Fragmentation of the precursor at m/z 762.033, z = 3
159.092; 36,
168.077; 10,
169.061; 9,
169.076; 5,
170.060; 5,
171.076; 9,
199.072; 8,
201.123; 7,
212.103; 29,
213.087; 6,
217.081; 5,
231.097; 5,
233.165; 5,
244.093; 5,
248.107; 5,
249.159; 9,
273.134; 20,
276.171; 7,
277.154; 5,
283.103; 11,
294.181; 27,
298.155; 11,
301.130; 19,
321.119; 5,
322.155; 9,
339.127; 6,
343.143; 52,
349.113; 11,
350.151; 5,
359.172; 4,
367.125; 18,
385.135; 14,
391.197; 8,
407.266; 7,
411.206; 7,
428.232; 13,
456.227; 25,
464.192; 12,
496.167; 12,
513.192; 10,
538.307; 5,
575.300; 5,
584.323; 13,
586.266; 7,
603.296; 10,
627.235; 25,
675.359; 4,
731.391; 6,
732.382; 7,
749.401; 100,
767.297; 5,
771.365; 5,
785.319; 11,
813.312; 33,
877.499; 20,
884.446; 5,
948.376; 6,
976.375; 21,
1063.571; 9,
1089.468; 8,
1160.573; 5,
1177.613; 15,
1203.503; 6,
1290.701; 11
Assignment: QGDTENWYINWKPNMIFK - 90%
Modified residues: none
Calculated monoisotopic mass: 2283.0783 Da
Intensity explained: 76%
Cleavages seen: 8 of 17
From protein: serine-type D-Ala-D-Ala carboxypeptidase (BG04_1702, A0A0B6AP99)
Observed mass: 2283.077 Da
Order not shown by the fragments: Q1-Y8, P13-N14, F17-K18
Interpreted peaks: 159.092 is immonium W; 168.077 is b2-H2O; 169.061 is b2-NH3; 199.072 is internal-DT-H2O; 212.103 is internal-PN; 213.087 is internal-TE-H2O; 217.081 is internal-DT; 231.097 is internal-TE; 244.093 is internal-EN; 273.134 is internal-NW-CO; 276.171 is y2-H2O; 277.154 is y2-NH3; 283.103 is b3-H2O; 294.181 is y2; 301.130 is internal-NW; 322.155 is internal-WY-CO; 343.143 is internal-PNM; 350.151 is internal-WY; 359.172 is internal-NMI; 385.135 is b4-NH3; 391.197 is internal-YIN; 407.266 is y3; 456.227 is internal-PNMI; 464.192 is internal-NWY; 513.192 is b5-H2O; 538.307 is y4; 603.296 is internal-PNMIF; 627.235 is b6-H2O; 732.382 is y6-NH3; 749.401 is y6; 813.312 is b7-H2O; 877.499 is y7; 976.375 is b8-H2O; 1063.571 is y8; 1089.468 is b9-H2O; 1160.573 is y9-NH3; 1177.613 is y9; 1203.503 is b10-H2O; 1290.701 is y10

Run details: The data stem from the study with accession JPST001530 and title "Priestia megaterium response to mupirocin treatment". organism=Priestia megaterium NBRC 15308 = ATCC 14581. Experimental condition: strain: NBRC 15308 (ATCC 14581). The peptides result from digestion with trypsin. Mass spectrometer: Q Exactive.